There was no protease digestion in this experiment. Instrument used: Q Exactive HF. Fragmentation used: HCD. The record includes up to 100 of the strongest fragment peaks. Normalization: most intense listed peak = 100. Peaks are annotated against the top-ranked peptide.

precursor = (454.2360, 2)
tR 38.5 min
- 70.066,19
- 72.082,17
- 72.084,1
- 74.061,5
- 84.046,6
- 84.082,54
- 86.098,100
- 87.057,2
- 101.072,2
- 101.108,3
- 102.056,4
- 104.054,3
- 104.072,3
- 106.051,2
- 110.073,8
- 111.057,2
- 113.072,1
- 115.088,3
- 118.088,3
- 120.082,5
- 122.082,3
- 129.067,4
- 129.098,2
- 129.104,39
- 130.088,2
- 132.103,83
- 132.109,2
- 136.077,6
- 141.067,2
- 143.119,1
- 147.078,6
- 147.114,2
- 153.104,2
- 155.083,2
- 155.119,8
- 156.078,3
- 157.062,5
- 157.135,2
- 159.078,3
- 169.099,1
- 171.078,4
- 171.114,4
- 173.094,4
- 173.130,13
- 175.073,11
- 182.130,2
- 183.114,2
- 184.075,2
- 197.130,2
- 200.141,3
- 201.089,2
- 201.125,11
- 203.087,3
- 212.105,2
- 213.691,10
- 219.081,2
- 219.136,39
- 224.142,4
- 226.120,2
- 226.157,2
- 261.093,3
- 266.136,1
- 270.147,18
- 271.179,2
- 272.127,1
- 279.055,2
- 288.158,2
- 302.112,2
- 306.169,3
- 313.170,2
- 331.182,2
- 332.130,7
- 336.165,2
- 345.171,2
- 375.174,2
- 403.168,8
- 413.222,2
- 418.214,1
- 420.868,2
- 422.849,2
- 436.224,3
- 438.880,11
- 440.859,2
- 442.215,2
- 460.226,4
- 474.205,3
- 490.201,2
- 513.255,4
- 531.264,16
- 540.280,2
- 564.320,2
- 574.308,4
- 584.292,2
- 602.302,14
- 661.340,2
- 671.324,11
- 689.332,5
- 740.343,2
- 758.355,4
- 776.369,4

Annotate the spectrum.
y1 132.10; y2 219.14; y3 306.17; b2 200.14; b3 331.18; b4 460.23; b5 531.26; b5++ 266.14; b6 602.30; b7 689.33; b7++ 345.17; b8 776.37; y2-H2O 201.13; y3-H2O 288.16; b2-H2O 182.13; b2-NH3 183.11; b3-H2O 313.17; b4-H2O 442.22; b5-H2O 513.26; b6-H2O 584.29; b7-H2O 671.32; b7-H2O++ 336.17; b8-H2O 758.36; a1 101.11; a6 574.31; a7 661.34; int AS-H2O 141.07; int SS-CO 147.08; int SS-H2O 157.06; int AS 159.08; int EA-CO 173.09; int SS 175.07; int EA 201.09; int AM 203.09; int ME 261.09; int EAA 272.13; int AME 332.13; int AMEA 403.17; imm. E-H2O 84.05; imm. K-NH3 84.08; imm. L/I 86.10; imm. E 102.06; imm. M 104.05

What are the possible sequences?
- KAMEAASSL, probability 0.99